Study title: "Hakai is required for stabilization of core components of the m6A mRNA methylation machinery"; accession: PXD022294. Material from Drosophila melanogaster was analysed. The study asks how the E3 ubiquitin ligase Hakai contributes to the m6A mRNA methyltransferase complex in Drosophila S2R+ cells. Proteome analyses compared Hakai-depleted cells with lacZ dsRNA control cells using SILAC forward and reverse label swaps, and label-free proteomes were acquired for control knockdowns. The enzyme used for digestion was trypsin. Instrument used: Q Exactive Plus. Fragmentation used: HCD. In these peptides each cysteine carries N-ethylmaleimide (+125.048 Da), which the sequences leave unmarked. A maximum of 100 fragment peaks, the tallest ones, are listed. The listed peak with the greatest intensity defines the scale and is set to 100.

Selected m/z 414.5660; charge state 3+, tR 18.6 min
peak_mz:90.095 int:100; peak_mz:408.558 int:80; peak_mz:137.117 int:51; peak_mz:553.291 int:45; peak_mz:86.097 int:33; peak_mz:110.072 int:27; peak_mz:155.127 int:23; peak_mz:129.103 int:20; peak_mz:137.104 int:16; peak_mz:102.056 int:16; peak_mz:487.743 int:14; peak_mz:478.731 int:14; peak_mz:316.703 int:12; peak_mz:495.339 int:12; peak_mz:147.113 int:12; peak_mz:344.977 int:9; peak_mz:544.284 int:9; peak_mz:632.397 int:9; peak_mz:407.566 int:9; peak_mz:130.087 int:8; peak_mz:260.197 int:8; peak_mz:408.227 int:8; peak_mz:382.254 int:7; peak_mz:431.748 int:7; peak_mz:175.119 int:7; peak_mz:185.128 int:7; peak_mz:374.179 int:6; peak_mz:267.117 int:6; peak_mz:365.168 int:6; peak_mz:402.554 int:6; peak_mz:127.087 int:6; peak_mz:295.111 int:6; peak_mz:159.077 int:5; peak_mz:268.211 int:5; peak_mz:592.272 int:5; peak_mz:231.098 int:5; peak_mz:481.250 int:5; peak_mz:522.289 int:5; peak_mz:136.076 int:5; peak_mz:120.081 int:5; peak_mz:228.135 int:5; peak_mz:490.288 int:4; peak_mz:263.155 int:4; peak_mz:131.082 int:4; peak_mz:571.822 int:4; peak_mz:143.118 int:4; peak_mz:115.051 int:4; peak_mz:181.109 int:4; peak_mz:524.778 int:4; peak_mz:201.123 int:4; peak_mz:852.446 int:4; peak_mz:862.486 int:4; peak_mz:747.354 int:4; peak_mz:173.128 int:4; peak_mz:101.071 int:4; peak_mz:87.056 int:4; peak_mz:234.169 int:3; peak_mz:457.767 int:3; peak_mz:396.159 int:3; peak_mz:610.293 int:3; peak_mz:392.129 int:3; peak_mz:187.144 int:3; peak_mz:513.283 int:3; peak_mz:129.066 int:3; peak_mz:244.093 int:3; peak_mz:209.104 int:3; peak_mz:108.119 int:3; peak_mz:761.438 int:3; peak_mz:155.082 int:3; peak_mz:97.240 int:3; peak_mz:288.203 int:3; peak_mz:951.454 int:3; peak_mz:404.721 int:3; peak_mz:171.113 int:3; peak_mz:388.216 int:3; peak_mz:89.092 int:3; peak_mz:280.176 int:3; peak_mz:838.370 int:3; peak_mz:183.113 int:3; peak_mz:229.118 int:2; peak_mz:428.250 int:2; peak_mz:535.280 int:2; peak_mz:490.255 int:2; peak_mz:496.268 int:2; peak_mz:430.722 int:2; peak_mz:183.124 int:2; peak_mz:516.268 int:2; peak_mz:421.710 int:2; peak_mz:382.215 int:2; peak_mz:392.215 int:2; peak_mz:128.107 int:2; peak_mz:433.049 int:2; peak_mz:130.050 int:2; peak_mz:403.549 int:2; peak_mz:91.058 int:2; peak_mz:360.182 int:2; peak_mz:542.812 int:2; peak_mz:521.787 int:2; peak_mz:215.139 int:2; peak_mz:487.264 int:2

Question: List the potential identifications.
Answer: K[Label:13C(6)15N(2)]GGETEHINLK[Label:13C(6)15N(2)]
Conf.: very strong, 99%

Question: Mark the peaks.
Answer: immonium L/I at 86.10, immonium N at 87.06, immonium E at 102.06, immonium H at 110.07, int GG at 115.05, y1-H2O at 137.12, y1 at 155.13, int IN at 228.14, int ET at 231.10, int GGE at 244.09, y2 at 268.21, y5^2+ at 316.70, b7^2+ at 374.18, y3 at 382.25, parent-H2O^3+ at 408.56, b8^2+ at 430.72, y7^2+ at 431.75, b5 at 481.25, y8-H2O^2+ at 487.26, b9^2+ at 487.74, y4 at 495.34, y8^2+ at 496.27, y9-NH3^2+ at 516.27, y9^2+ at 524.78, b10-H2O^2+ at 535.28, b10^2+ at 544.28, y10^2+ at 553.29, b6 at 610.29, y5 at 632.40, b7 at 747.35, y6 at 761.44, y7 at 862.49

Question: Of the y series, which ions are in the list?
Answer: y1, y2, y3, y4, y5, y6, y7, y8, y9 and y10.